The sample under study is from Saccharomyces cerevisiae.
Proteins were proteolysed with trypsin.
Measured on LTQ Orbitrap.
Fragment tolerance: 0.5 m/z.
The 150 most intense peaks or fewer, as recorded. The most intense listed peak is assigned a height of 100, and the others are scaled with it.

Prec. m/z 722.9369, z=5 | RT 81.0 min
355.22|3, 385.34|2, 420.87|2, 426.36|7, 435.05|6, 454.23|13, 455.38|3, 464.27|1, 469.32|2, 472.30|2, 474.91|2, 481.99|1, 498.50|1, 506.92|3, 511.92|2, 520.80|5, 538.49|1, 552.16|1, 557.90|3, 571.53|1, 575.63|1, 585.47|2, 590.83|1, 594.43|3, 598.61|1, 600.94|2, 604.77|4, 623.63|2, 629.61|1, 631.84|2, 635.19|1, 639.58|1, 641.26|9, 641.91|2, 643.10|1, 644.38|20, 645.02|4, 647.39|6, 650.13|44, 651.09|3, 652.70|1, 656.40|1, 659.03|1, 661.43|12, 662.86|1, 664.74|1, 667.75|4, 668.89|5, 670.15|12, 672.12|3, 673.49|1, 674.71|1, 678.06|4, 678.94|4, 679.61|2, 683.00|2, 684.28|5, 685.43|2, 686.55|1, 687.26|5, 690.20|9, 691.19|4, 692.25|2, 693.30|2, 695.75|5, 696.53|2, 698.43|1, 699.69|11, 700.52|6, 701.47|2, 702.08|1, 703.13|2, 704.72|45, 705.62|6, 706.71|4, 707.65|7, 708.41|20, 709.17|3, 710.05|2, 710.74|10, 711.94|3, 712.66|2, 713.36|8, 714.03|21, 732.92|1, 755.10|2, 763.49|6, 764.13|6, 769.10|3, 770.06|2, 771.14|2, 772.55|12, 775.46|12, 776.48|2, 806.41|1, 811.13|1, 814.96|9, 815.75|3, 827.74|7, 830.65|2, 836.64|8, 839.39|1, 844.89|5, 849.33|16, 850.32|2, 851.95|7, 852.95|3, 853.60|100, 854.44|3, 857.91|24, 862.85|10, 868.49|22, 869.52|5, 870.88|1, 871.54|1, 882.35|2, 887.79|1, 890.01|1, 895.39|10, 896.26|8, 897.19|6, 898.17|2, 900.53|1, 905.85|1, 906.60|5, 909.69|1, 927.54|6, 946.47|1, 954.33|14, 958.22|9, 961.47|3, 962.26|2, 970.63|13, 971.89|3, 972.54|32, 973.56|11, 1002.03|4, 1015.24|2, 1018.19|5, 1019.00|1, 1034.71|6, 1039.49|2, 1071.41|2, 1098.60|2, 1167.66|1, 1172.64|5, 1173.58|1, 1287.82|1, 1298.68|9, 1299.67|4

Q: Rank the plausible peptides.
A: SLGNHVMGMIEDDHSTSQQQQPLDFTSEHTLK
Posterior probability: 99%
Could also be: none close

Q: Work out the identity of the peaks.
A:
| m/z | ion |
|---|---|
| 644.38 | y11^2 |
| 708.41 | y12^2 |
| 772.55 | y13^2 |
| 814.96 | y21^3 |
| 857.91 | y22^3 |
| 958.22 | y25^3 |
| 927.54 | b9 |
| 862.85 | b16^2 |
| 970.63 | b18^2 |
| 690.20 | b19^3 |
| 775.46 | b21^3 |
| 1172.64 | y10-H2O |
| 1173.58 | y10-H2O+i |

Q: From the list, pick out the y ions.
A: y11, y12, y13, y21, y22 and y25.

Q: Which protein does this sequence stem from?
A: Protein SLA2 (SLA2, P33338), residues 899 to 930.

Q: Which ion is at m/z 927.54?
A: The signal at m/z 927.54 is annotated b9: the first 9 residues (SLGNHVMGM), charge 1+.

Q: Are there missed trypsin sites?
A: No, none.